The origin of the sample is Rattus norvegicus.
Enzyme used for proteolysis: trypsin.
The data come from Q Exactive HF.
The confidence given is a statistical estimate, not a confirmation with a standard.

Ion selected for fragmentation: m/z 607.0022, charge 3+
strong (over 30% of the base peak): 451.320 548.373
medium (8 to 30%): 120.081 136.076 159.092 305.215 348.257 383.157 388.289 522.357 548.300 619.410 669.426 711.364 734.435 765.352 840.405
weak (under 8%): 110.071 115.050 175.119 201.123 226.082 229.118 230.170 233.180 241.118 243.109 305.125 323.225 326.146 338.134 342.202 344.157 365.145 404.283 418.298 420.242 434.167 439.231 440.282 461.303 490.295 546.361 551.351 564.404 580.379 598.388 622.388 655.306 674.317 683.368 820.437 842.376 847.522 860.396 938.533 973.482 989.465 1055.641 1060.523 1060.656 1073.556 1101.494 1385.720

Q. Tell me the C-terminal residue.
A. K, that is, lysine.

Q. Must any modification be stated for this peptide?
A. Yes, a TMTpro tag on K13.

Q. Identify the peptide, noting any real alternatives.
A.
* NQTLTDWLLDAPK[TMTpro] - very high

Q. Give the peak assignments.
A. y2 = 548.373, y1 = 451.320, intact tag = 305.215, immonium W = 159.092, y4 = 734.435, y3 = 619.410, b2 = 243.109, int(LD) = 229.118, b3-H2O = 326.146, b4-H2O = 439.231, int(LD-CO) = 201.123, b2-NH3 = 226.082, y5 = 847.522, b3 = 344.157, b6-H2O = 655.306, int(LLD) = 342.202